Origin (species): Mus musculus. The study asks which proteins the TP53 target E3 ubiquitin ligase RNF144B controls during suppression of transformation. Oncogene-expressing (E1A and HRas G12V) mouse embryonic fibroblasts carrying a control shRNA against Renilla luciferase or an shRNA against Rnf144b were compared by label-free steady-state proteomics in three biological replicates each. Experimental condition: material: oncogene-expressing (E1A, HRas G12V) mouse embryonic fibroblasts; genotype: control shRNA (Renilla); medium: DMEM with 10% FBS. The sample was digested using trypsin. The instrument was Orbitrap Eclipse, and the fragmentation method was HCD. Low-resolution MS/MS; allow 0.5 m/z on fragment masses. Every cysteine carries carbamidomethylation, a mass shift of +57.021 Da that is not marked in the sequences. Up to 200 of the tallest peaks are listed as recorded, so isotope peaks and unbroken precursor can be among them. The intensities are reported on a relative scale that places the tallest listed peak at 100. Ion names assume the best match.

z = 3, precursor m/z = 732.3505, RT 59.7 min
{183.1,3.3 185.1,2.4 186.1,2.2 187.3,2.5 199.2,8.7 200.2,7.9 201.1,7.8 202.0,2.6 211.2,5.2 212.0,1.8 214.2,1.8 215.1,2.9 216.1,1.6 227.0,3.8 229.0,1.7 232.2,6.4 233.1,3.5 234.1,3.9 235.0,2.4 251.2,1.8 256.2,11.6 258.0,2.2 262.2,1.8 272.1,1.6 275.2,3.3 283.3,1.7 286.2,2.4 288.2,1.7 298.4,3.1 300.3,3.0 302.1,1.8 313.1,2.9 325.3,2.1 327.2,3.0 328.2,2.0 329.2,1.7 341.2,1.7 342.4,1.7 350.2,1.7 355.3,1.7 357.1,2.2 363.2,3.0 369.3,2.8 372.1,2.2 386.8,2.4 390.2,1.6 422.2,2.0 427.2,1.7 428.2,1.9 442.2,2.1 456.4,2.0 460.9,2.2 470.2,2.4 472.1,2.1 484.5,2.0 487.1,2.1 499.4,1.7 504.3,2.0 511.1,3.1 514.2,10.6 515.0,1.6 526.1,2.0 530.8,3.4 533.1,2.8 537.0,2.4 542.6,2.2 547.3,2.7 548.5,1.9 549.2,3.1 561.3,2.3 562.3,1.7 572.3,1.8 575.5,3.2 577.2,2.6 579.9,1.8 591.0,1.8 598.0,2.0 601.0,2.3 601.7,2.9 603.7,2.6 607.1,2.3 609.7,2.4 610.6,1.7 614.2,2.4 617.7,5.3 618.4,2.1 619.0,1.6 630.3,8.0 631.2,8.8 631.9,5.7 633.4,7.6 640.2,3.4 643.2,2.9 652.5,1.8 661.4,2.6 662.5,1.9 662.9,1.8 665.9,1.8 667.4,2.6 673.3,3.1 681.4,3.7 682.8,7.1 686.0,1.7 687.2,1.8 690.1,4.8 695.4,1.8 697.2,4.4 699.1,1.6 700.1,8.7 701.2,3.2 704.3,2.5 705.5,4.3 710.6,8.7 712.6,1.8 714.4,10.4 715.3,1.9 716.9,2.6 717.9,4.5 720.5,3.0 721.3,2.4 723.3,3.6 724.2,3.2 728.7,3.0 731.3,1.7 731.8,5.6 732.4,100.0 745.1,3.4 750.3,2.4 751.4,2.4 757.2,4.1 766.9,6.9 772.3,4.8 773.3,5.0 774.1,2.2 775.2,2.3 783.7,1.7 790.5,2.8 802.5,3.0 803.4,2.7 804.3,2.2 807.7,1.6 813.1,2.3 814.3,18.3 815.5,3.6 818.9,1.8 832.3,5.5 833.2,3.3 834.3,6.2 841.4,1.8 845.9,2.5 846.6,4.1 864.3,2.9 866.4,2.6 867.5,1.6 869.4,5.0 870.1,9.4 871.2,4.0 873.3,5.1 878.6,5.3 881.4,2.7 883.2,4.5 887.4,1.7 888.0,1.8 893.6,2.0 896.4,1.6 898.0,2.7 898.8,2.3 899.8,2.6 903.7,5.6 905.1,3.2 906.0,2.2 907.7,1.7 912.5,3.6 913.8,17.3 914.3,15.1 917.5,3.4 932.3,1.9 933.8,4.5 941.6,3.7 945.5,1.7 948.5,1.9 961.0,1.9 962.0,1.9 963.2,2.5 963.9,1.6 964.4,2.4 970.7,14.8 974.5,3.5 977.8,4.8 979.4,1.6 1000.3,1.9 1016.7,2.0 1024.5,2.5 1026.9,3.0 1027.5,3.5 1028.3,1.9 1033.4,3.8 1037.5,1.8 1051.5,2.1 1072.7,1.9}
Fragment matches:
m/z 275.2: y2+
m/z 390.2: y3+
m/z 705.5: y6+
m/z 834.3: y7+
m/z 814.3: y14++
m/z 878.6: y15++
m/z 913.8: y16++
m/z 970.7: y17++
m/z 256.2: b3+
m/z 369.3: b4+
m/z 802.5: b8+
m/z 917.5: b9+
m/z 903.7: b17++
m/z 631.2: y11-H2O++ or y11-NH3++
Assignment: AALLAQYADVTDEEDEADKK
Confidence: 99%
Elemental formula: C93H147N23O38 | Calculated monoisotopic mass: 2194.0277 Da | Backbone bonds with an ion: 10 of 19 | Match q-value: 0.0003 | Order taken from the database: A1-L3, Y7-A8, V10-E13, D15-A17